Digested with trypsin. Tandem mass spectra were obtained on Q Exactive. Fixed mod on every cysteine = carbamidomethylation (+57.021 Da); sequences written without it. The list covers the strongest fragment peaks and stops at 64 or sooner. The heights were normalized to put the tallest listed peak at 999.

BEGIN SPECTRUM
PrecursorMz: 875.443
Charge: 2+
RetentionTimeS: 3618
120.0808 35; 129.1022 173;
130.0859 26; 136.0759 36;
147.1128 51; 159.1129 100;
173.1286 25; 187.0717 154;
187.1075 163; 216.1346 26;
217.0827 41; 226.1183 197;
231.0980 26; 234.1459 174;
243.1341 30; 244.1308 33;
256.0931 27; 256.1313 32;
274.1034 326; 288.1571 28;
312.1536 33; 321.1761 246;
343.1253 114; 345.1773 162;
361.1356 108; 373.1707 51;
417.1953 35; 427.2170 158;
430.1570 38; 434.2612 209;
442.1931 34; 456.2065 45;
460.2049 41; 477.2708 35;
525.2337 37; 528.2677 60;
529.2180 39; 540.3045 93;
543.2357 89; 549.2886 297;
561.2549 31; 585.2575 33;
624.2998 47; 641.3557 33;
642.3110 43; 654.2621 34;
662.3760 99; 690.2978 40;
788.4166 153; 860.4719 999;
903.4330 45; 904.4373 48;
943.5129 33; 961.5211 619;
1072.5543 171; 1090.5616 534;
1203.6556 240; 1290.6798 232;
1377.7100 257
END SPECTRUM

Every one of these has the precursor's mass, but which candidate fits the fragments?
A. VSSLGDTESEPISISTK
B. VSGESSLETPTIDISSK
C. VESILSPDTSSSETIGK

The answer is B. The b and y ions that match come to 4 for A, 16 for B and 1 for C.

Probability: 99%
Explained peaks: 147.1128 y_1, 234.1459 y_2, 321.1761 y_3, 434.2612 y_4, 549.2886 y_5, 662.3760 y_6, 860.4719 y_8, 961.5211 y_9, 1090.5616 y_10, 1203.6556 y_11, 1290.6798 y_12, 1377.7100 y_13, 187.1075 b_2, 244.1308 b_3, 373.1707 b_4, 460.2049 b_5, 129.1022 y_1-H2O, 130.0859 y_1-NH3, 943.5129 y_9-H2O, 1072.5543 y_10-H2O, 226.1183 b_3-H2O, 442.1931 b_5-H2O, 642.3110 b_7-H2O, 159.1129 a_2, 216.1346 a_3, 345.1773 a_4, 187.0717 int. GE, 217.0827 int. ES, 231.0980 int. ET, 243.1341 int. LE, 256.0931 int. SGE-H2O, 274.1034 int. SGE, 288.1571 int. SSL, 361.1356 int. SGES, 417.1953 int. ESSL, 427.2170 int. PTID, 540.3045 int. PTIDI